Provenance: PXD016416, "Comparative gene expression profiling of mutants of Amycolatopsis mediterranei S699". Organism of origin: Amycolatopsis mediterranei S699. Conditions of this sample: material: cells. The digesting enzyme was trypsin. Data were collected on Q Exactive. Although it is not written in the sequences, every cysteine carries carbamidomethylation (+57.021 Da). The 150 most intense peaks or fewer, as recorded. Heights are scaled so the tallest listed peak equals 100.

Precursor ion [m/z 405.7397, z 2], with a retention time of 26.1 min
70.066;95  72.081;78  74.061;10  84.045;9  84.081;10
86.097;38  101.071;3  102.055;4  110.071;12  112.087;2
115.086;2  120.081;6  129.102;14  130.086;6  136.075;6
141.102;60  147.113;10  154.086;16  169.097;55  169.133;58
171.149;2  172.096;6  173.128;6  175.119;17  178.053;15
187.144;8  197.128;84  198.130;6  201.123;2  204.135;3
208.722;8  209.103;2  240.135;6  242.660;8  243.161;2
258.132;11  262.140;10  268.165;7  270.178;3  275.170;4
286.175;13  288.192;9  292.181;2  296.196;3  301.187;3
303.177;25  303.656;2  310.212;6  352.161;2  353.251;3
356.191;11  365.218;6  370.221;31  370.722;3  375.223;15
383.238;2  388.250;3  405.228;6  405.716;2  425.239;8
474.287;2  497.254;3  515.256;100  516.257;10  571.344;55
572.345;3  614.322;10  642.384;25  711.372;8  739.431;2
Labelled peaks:
147.11 → y1
262.14 → y2
375.22 → y3
474.29 → y4
571.34 → y5
286.18 → y5++
642.38 → y6
739.43 → y7
370.22 → y7++
169.10 → b2
240.14 → b3
129.10 → y1-H2O
130.09 → y1-NH3
141.10 → a2
169.13 → internal PV-CO
197.13 → internal PV
268.17 → internal APV
310.21 → internal PVI
365.22 → internal PAPV
425.24 → internal PVID
70.07 → imm(P)
72.08 → imm(V)
84.08 → imm(K-NH3)
86.10 → imm(L/I)
198.13 → internal PV iso1
370.72 → y7++ iso1
572.35 → y5 iso1
Proposed sequence: APAPVIDK
P(correct): 99%
PTMs: none
Chemical formula: C37H63N9O11
Calculated mass: 809.4647 Da
Error: +0.2 ppm
Intensity explained: 66%
Cleavages seen: 7 of 7
Taxon: Amycolatopsis mediterranei
Observed mass: 809.465 Da